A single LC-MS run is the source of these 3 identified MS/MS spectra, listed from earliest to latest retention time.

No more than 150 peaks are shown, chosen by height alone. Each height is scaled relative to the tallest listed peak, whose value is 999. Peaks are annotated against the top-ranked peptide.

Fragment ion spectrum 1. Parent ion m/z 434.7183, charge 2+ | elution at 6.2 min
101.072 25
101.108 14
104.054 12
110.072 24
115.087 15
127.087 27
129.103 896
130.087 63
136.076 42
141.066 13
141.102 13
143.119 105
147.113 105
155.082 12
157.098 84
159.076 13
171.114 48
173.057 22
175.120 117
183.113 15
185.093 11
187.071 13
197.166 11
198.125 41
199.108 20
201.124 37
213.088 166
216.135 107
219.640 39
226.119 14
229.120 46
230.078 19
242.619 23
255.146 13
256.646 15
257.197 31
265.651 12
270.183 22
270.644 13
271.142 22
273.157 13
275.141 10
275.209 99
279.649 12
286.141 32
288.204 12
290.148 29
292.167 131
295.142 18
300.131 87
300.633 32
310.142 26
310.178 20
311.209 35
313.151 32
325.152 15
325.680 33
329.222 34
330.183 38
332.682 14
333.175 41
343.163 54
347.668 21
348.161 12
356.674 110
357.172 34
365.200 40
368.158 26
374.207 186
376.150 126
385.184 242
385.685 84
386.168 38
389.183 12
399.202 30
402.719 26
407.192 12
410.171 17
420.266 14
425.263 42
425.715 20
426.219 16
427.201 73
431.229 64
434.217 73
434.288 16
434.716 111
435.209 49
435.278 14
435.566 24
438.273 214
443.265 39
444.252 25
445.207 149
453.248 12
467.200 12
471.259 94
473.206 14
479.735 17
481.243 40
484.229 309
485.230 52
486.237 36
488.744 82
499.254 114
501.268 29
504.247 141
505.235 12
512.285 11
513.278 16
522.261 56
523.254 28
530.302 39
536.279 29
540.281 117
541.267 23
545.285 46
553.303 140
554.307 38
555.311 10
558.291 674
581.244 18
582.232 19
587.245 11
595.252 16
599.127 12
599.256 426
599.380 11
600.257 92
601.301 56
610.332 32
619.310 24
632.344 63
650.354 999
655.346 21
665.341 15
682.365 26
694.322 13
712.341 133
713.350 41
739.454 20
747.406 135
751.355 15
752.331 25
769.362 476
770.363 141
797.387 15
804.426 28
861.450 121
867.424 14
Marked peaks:
  175.12 y1
  290.15 y2
  484.23 y4
  242.62 y4(2+)
  599.26 y5
  300.13 y5(2+)
  712.34 y6
  356.67 y6(2+)
  769.36 y7
  385.18 y7(2+)
  157.10 b2
  270.18 b3
  694.32 b7
  467.20 y4-NH3
  581.24 y5-H2O
  582.23 y5-NH3
  348.16 y6-NH3(2+)
  751.36 y7-H2O
  752.33 y7-NH3
  129.10 a2
  425.72 p-H2O(2+)
  434.72 p(2+)
  286.14 int. GLD
  343.16 int. GLDG
  110.07 immonium H
  300.63 y5(2+) isotope
  357.17 y6(2+) isotope
  385.69 y7(2+) isotope
  426.22 p-H2O(2+) isotope
  485.23 y4 isotope
  600.26 y5 isotope
  713.35 y6 isotope
  770.36 y7 isotope
Call: VGLDGHDR
Confidence in the match: 99%
Protein's organism: Acididesulfobacillus acetoxydans
Precursor neutral mass: 867.422 Da
Likely also present: SKIDGGPPDYKK, 3+, precursor 435.57. Ions: y1 147.11, b2 216.14, y2 275.21, b3 329.22, y3 438.27, b5 501.27, y4 553.30, b6 558.29, y5 650.35, b7 655.35, y6 747.41, y7 804.43, y8 861.45, b9 867.42

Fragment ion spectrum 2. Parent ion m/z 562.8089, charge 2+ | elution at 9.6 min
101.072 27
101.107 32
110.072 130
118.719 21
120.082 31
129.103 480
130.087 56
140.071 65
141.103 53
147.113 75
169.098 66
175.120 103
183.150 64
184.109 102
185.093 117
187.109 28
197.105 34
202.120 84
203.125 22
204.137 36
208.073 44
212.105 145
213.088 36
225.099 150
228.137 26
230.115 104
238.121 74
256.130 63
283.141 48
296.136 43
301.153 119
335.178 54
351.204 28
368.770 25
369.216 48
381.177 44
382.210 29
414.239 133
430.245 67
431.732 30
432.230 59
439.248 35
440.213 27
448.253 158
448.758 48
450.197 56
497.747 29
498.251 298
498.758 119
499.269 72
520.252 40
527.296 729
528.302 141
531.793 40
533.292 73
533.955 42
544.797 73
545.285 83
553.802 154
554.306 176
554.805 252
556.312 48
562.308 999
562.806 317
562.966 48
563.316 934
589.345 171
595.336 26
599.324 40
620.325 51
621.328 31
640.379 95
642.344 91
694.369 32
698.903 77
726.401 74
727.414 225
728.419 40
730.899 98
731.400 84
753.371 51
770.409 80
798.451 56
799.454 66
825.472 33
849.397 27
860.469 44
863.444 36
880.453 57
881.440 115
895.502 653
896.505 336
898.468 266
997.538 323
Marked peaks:
  175.12 y1
  430.25 y4
  527.30 y5
  640.38 y6
  727.41 y7
  798.45 y8
  895.50 y9
  448.25 y9(2+)
  230.12 b2
  439.25 y9-H2O(2+)
  212.11 b2-H2O
  213.09 b2-NH3
  381.18 b4-NH3
  101.07 a1
  202.12 a2
  553.80 p-H2O(2+)
  562.81 p(2+)
  238.12 int. PAS-H2O
  256.13 int. PAS
  369.22 int. PASL
  203.13 a2 isotope
  448.76 y9(2+) isotope
  528.30 y5 isotope
  554.31 p-H2O(2+) isotope
  728.42 y7 isotope
  896.51 y9 isotope
Call: QTPASLPPASR
Confidence in the match: 99%
Protein's organism: Acididesulfobacillus acetoxydans
Precursor neutral mass: 1123.603 Da

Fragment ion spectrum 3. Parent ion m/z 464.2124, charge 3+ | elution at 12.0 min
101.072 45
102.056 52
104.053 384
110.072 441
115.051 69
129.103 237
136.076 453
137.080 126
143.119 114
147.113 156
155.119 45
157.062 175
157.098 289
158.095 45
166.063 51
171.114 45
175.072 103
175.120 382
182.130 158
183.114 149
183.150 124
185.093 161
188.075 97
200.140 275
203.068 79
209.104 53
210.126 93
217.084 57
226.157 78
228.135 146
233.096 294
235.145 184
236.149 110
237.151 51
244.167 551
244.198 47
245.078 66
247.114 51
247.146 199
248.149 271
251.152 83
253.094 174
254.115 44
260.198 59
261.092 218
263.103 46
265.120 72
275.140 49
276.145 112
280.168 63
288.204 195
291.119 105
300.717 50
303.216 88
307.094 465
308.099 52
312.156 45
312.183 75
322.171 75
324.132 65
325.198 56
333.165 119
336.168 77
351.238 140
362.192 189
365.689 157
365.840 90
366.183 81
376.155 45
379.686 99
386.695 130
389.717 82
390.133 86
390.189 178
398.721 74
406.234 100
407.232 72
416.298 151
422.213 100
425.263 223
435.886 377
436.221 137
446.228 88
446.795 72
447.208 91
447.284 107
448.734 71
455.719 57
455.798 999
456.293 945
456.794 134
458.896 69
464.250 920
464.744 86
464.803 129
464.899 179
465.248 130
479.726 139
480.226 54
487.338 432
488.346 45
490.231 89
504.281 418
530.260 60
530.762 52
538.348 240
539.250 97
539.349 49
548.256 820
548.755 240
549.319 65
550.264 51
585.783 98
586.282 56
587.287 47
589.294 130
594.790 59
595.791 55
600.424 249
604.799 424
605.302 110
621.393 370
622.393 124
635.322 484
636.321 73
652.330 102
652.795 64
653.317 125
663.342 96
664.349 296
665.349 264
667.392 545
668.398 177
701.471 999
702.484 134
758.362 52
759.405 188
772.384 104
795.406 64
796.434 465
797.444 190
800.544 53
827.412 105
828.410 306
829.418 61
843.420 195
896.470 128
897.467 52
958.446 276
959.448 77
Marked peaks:
  147.11 y1
  244.17 y2
  407.23 y3
  795.41 y6
  896.47 y7
  448.73 y7(2+)
  530.26 y8(2+)
  594.79 y9(2+)
  203.07 b2
  129.10 y1-H2O
  226.16 y2-H2O
  585.78 y9-H2O(2+)
  175.07 a2
  102.06 immonium E
  104.05 immonium M
  136.08 immonium Y
  137.08 immonium Y isotope
  530.76 y8(2+) isotope
  586.28 y9-H2O(2+) isotope
  897.47 y7 isotope
Call: SDEYTMKEYPK
Confidence in the match: 90%
Protein's organism: Acididesulfobacillus acetoxydans
Precursor neutral mass: 1389.615 Da
Likely also present: SPLHDAHMSELR, 3+, precursor 464.90. Ions: y1 175.12, b2 185.09, y2 288.20, y4 504.28, b5 550.26, y5 635.32, b7 758.36, y6 772.38, y7 843.42, y8 958.45

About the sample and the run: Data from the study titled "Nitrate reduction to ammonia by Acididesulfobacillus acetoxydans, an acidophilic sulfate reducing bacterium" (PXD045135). The sample originates from Acididesulfobacillus acetoxydans. Sample details: strain: DSM 29876; material: cells; medium: anoxic basal medium with glycerol and yeast extract; time: mid-exponential phase; treatment: nitrate as electron acceptor (20 mM nitrate). Enzymatic digestion was performed using trypsin. MS/MS on Orbitrap Exploris 480, fragmentation by HCD.